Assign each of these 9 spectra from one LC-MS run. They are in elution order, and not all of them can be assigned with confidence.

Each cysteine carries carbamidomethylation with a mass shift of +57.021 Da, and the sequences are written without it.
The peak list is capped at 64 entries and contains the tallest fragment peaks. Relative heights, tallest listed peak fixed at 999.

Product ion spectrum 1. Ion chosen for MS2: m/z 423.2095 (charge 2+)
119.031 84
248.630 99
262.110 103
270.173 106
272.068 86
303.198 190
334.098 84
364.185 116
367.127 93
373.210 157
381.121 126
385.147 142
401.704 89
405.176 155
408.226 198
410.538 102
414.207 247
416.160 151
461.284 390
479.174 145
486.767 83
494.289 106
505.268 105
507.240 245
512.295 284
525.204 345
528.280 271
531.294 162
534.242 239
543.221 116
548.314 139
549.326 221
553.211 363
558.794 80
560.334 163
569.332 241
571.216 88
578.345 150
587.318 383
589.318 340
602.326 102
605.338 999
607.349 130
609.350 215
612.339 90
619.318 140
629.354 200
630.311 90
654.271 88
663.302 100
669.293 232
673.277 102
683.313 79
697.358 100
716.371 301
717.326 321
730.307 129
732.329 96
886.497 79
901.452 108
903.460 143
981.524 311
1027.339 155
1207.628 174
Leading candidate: EE(-18.01)GSWKK - 0.55; else E(-18.01)EGSWKK - 0.35
Localization is not certain.
Protein match: Sodium/potassium-transporting ATPase subunit beta-1 (Atp1b1, P14094) | Neutral mass: 844.404 Da
Peak labels, assuming the first: 461.28 y3 +WKK | 548.31 y4 +S | 605.34 y5 +G | 716.37 y6 +E(-18.01) | 571.22 b5 | 531.29 y4-NH3 | 367.13 b4-H2O | 553.21 b5-H2O | 543.22 a5 | 414.21 parent-H2O(2+)

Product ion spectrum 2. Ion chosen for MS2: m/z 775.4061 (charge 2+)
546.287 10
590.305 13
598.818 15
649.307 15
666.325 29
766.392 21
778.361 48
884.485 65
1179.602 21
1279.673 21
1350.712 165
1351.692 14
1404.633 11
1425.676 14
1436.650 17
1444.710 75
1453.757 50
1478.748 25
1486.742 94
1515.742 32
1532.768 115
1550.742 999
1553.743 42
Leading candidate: AQAT(-18.01)PSQPLQSSQPK - 0.40; else something unlisted - 0.60
Neutral mass: 1548.798 Da
Peak labels: 546.29 y5 | 884.49 y8 +PLQ | 598.82 y11(2+) +PSQ | 1279.67 y12 +T(-18.01) | 1350.71 y13 +A | 1478.75 y14 +Q | 666.33 b7 | 1179.60 y11-NH3 | 590.31 y11-NH3(2+) | 766.39 parent-H2O(2+)

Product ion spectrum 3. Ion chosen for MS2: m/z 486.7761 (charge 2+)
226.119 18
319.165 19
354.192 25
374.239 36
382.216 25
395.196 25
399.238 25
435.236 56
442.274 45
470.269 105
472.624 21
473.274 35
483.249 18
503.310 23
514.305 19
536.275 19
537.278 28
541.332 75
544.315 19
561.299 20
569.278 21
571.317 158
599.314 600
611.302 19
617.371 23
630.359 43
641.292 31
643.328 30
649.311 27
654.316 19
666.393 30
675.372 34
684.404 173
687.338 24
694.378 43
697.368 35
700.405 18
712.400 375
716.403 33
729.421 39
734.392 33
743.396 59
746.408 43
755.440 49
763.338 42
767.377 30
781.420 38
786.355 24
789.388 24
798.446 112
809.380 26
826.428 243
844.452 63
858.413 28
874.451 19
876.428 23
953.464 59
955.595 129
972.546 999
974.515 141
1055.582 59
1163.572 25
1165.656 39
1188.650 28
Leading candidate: (+27.99)-RITAELNK - 0.65; else something unlisted - 0.35
Neutral mass: 971.538 Da
Peak labels: 374.24 y3 +LNK | 675.37 y6 +TAE | 399.24 b3 +(+27.99)-RIT | 470.27 b4 +A | 599.31 b5 +E | 712.40 b6 +L | 826.43 b7 +N | 382.22 b3-NH3 | 694.38 b6-H2O | 442.27 a4 | 571.32 a5 | 684.40 a6 | 798.45 a7 | 972.55 parent

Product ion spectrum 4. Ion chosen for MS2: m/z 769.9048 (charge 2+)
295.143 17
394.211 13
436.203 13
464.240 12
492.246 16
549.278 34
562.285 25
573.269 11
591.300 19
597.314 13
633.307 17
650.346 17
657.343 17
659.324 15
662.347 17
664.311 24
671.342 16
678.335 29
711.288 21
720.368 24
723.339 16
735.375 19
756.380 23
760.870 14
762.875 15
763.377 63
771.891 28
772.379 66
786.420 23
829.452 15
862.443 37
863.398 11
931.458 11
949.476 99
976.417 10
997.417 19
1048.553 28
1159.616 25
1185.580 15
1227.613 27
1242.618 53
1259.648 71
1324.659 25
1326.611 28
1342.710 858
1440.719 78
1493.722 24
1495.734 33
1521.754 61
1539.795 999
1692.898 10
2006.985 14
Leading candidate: unknown
Neutral mass: 1537.795 Da

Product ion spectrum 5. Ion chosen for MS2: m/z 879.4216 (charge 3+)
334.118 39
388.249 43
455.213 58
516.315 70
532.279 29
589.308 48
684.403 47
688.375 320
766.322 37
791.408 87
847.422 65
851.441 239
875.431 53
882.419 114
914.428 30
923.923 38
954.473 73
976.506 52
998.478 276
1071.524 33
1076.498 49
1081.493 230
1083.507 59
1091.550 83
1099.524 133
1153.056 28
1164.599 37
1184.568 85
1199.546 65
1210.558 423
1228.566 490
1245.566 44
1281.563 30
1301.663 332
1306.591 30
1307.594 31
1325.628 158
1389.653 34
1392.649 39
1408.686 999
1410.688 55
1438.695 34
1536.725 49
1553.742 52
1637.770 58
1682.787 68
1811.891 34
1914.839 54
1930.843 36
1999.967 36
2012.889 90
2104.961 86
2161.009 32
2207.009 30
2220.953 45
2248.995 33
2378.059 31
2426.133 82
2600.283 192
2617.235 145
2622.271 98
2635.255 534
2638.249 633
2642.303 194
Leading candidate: unidentified
Neutral mass: 2635.243 Da

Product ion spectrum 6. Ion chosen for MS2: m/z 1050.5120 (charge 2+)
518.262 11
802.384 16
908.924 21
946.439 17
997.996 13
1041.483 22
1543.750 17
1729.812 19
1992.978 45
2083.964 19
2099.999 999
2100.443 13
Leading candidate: (+27.99)-LAASGEGGLQELSGHFENQK - 0.35; else something unlisted - 0.65
Neutral mass: 2099.009 Da
Peak labels: 518.26 y4 | 802.38 y6 +HF | 946.44 y8 +SG | 1543.75 y14 | 1729.81 y16 +GE | 908.92 y17(2+) +S | 1041.48 b11 | 2100.00 parent

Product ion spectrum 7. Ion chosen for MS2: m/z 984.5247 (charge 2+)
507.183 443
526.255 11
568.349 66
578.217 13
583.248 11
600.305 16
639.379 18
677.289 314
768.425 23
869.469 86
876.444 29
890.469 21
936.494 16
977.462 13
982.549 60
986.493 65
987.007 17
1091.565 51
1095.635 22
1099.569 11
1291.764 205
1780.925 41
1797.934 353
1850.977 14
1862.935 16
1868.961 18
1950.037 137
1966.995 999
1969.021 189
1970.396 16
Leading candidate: VAPEE(-18.01)HPMLLTEAPLNPK - 0.15; else VAPE(-18.01)EHPMLLTEAPLNPK - 0.15; else something unlisted - 0.70
Localization is not certain.
Neutral mass: 1967.035 Da
Peak labels, assuming the first: 568.35 y5 | 639.38 y6 +A | 768.43 y7 +E | 869.47 y8 +T | 982.55 y9 +L | 1095.64 y10 +L | 1797.93 y16 | 1868.96 y17 +A | 986.49 b9 | 1099.57 b10 +L | 1780.93 y16-NH3 | 890.47 y16-H2O(2+) | 1850.98 y17-H2O

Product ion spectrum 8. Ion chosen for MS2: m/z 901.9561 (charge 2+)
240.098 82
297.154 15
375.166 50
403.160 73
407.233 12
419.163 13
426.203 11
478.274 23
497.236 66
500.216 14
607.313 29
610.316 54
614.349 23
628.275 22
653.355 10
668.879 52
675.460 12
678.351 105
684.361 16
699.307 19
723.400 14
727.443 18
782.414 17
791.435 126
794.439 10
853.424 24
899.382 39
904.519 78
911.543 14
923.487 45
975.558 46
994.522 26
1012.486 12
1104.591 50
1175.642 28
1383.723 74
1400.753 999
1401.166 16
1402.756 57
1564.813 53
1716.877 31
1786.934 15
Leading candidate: (+27.99)-GPGYPQAEALLAEAM(+15.99)LK - 0.90
Calculated mass: 1801.8920 Da | Mass error: +3.1 ppm | Cleavages seen: 12 of 16 | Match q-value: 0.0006 | Protein match: Endophilin-A1 (Sh3gl2, Q62420) | Neutral mass: 1801.898 Da
Peak labels: 407.23 y3 +M(+15.99)LK | 478.27 y4 +A | 607.31 y5 +E | 678.35 y6 +A | 791.44 y7 +L | 904.52 y8 +L | 975.56 y9 +A | 1104.59 y10 +E | 1175.64 y11 +A | 1400.75 y13 +PQ | 782.41 y14(2+) +Y | 240.10 b3 +(+27.99)-GPG | 403.16 b4 +Y | 500.22 b5 +P | 628.28 b6 +Q | 699.31 b7 +A | 899.38 b9 +EA | 1012.49 b10 +L | 614.35 y6-CH4SO | 1383.72 y13-NH3 | 375.17 a4 | 297.15 int(PQA) | 419.16 int(AEAM(+15.99)) | 497.24 int(PQAEA)

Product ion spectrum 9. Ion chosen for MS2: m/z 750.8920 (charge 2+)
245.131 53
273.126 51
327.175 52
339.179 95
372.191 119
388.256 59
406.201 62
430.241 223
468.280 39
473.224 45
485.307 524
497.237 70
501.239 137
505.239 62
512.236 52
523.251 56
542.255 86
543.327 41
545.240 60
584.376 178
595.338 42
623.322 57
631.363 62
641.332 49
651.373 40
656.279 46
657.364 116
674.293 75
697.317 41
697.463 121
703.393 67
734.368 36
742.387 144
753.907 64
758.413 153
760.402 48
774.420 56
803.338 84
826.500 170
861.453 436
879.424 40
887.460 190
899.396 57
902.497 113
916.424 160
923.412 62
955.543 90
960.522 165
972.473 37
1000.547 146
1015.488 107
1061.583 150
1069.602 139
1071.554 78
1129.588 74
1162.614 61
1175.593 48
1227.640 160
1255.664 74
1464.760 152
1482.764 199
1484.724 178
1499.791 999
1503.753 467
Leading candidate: (+27.99)-PFVELETNLPASR - 0.80; else something unlisted - 0.20
Neutral mass: 1499.769 Da
Peak labels: 430.24 y4 | 543.33 y5 +L | 657.36 y6 +N | 758.41 y7 +T | 887.46 y8 +E | 1000.55 y9 +L | 1129.59 y10 +E | 273.13 b2 +(+27.99)-PF | 372.19 b3 +V | 501.24 b4 +E | 1071.55 b9 | 245.13 a2 | 742.39 parent-NH3(2+)

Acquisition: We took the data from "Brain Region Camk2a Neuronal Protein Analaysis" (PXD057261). The sample was taken from Mus musculus. Recorded for this sample: extract: BONCAT-labelled protein enrichment (DBCO beads). The digestion used trypsin. Spectra from timsTOF Pro.